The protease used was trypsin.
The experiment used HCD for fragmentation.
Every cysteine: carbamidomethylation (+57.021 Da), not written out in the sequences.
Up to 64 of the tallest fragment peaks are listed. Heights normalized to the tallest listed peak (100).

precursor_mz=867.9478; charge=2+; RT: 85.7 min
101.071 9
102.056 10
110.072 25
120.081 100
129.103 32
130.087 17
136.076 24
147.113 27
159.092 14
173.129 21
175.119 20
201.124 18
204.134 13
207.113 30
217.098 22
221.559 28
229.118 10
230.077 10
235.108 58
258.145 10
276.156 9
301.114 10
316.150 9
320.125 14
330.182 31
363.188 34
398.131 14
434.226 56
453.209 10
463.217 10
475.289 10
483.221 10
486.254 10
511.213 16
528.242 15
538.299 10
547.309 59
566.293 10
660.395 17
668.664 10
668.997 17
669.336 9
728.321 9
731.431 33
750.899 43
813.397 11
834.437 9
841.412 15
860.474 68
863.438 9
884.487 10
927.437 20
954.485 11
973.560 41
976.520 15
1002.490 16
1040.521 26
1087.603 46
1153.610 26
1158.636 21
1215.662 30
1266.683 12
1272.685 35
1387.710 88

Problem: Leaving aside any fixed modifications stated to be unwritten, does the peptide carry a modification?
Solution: Yes, modified as follows: deamidation on N4.

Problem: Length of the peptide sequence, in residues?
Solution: 17 residues long.

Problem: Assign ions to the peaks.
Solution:
- y1 +K, 147.113
- y2 +E, 276.156
- y3 +S, 363.188
- y4 +A, 434.226
- y5 +I, 547.309
- y6 +I, 660.395
- y7 +A, 731.431
- y8 +E, 860.474
- y9 +I, 973.560
- y10 +N, 1087.603
- y11 +A, 1158.636
- y12 +G, 1215.662
- y13 +G, 1272.685
- y14 +N(deam), 1387.710
- y15^2 +L, 750.899
- b2 +FS, 235.108
- b4 +LN(deam), 463.217
- y1-H2O, 129.103
- y1-NH3, 130.087
- y2-H2O, 258.145
- b2-H2O, 217.098
- b3-H2O, 330.182
- a2, 207.113
- int(SL-CO), 173.129
- int(SL), 201.124
- int(LN(deam)), 229.118
- int(N(deam)GG), 230.077
- int(N(deam)GGA), 301.114
- int(SLN(deam)), 316.150
- imm. E, 102.056
- imm. F, 120.081

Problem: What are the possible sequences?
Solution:
1. FSLN(deam)GGANIEAIIASEK	very strong, 99%

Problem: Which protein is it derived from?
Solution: A-kinase anchor protein 9 (AKAP9, Q99996), residues 3636 to 3652.

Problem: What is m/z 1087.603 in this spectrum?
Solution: The peak at m/z 1087.603 comes from y10, that is, the last 10 residues (NIEAIIASEK), charge 1+.